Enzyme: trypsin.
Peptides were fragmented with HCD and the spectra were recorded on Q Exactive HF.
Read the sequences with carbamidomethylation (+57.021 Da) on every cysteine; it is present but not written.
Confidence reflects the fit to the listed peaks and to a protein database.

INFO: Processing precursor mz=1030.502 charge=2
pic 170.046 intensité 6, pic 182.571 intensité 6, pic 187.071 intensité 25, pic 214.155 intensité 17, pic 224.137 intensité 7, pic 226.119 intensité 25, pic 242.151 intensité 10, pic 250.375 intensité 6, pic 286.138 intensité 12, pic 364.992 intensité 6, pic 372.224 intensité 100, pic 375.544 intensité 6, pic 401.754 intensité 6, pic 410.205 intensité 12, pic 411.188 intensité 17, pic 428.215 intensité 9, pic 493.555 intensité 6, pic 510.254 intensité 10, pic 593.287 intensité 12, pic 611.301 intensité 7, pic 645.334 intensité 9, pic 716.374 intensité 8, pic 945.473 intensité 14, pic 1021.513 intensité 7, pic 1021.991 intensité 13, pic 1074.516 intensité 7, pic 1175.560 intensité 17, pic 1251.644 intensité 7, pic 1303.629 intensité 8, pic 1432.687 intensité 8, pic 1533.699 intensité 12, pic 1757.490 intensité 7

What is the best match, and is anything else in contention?
QLGEVTEQTEGTAACIPQK (confident)

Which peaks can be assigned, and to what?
{"372.224": "y3 +PQK", "645.334": "y5 +CI", "716.374": "y6 +A", "945.473": "y9 +GTA", "1074.516": "y10 +E", "1175.560": "y11 +T", "1303.629": "y12 +Q", "1432.687": "y13 +E", "1533.699": "y14 +T", "242.151": "b2 +QL", "428.215": "b4 +GE", "224.137": "b2-H2O", "410.205": "b4-H2O", "411.188": "b4-NH3", "510.254": "b5-NH3", "611.301": "b6-NH3", "214.155": "a2", "1021.513": "parent-H2O++", "1021.991": "parent-NH3++", "187.071": "internal GE", "226.119": "internal PQ", "286.138": "internal GEV"}